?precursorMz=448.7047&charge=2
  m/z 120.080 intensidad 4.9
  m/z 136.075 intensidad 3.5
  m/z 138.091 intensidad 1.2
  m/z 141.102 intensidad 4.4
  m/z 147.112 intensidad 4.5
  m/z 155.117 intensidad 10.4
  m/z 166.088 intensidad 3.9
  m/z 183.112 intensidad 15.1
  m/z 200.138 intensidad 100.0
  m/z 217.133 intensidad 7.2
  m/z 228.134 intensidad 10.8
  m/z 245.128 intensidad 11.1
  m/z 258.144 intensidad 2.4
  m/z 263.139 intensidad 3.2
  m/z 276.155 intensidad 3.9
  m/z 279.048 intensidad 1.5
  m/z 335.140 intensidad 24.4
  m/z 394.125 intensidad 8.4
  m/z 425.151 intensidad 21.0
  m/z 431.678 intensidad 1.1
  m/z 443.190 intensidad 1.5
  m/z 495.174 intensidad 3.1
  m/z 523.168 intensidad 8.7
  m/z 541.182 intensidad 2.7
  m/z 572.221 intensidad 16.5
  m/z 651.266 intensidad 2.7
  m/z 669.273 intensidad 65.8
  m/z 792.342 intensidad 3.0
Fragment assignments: 147.112 = y1, 276.155 = y2, 425.151 = y3, 572.221 = y4, 669.273 = y5, 335.140 = y5++, 228.134 = b2, 258.144 = y2-H2O, 651.266 = y5-H2O, 200.138 = a2, 217.133 = int PF-CO, 245.128 = int PF, 279.048 = int C[Methylthio]E, 394.125 = int PFC[Methylthio], 523.168 = int PFC[Methylthio]E, 120.080 = imm(F)
Best candidate: NLPFC[Methylthio]EK (very strong)
PTMs: methylthio (MMTS) blocking on C5 | Elemental formula: C39H61N9O11S2 | Error: +1.8 ppm | Bonds covered: 5 of 6 | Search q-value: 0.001 | Organism: Heligmosomoides polygyrus | Measured neutral mass: 895.395 Da

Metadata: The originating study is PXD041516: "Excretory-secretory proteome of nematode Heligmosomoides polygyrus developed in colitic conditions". The sample was prepared from Heligmosomoides polygyrus bakeri. Conditions of this sample: material: excretory-secretory products; time: L4 stage (6 days post infection). Digestion enzyme: trypsin. Which instrument? LTQ Orbitrap Elite.